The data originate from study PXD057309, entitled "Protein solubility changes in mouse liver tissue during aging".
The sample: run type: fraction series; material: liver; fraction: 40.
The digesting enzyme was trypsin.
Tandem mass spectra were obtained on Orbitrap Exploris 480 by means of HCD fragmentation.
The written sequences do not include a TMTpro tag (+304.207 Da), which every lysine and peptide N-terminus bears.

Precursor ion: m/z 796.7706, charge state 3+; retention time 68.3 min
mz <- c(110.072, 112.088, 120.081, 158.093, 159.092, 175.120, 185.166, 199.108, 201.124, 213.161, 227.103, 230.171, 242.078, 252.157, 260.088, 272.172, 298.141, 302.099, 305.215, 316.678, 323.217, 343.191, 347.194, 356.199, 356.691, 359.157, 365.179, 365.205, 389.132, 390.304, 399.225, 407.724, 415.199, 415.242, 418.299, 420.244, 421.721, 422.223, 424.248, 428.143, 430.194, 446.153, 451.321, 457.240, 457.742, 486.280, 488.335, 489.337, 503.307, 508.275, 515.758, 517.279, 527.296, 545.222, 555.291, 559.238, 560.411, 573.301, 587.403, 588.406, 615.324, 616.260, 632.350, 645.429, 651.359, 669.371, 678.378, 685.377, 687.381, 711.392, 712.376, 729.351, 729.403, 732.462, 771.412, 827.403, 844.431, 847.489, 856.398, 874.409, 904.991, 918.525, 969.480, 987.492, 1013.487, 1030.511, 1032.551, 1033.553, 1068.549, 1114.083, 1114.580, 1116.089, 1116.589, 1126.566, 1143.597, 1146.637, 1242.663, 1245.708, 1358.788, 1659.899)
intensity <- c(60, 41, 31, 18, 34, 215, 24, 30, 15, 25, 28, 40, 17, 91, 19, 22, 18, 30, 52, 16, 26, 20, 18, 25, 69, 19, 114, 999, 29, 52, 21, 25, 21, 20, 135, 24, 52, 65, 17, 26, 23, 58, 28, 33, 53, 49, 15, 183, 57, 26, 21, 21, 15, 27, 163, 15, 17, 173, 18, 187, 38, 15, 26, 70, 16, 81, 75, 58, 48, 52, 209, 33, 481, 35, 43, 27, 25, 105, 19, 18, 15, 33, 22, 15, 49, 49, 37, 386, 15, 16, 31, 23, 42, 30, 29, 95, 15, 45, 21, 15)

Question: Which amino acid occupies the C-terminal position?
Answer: Arginine, symbol R.

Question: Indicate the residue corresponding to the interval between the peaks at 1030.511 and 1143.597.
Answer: Difference 113.086, in line with leucine or isoleucine (L/I) (residue mass 113.084).

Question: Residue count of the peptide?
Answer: Number of residues: 19.

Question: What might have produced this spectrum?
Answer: IAVGSDADIVIWDPEATRR (prob. 99%)

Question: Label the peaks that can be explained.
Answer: [(112.088, "immonium R-NH3"), (158.093, "y1-NH3"), (159.092, "immonium W"), (175.120, "y1"), (185.166, "int. IV-CO"), (199.108, "int. PE-CO"), (213.161, "int. IV"), (227.103, "int. PE"), (242.078, "int. GSD-H2O"), (252.157, "y4(2+)"), (260.088, "int. GSD"), (298.141, "int. PEA"), (302.099, "int. DAD"), (305.215, "tag ion"), (316.678, "y5(2+)"), (356.199, "y6-H2O(2+)"), (356.691, "y6-NH3(2+)"), (359.157, "int. VGSD"), (365.205, "y6(2+)"), (389.132, "int. SDAD"), (390.304, "a1"), (399.225, "int. ADIV"), (415.199, "int. IWD"), (415.242, "y3-NH3"), (418.299, "b1"), (486.280, "y4-NH3"), (489.337, "b2"), (503.307, "y4"), (515.758, "y8(2+)"), (555.291, "int. PEATR"), (560.411, "a3"), (588.406, "b3"), (615.324, "y5-NH3"), (632.350, "y5"), (645.429, "b4"), (669.371, "y11-H2O(2+)"), (678.378, "y11(2+)"), (711.392, "y6-H2O"), (712.376, "y6-NH3"), (729.403, "y6"), (732.462, "b5"), (771.412, "y13(2+)"), (827.403, "y7-NH3"), (844.431, "y7"), (847.489, "b6"), (918.525, "b7"), (1013.487, "y8-NH3"), (1030.511, "y8"), (1033.553, "b8"), (1126.566, "y9-NH3"), (1143.597, "y9"), (1146.637, "b9"), (1242.663, "y10"), (1245.708, "b10"), (1358.788, "b11"), (1659.899, "b13")]

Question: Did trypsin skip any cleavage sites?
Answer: Yes, 1: after R18.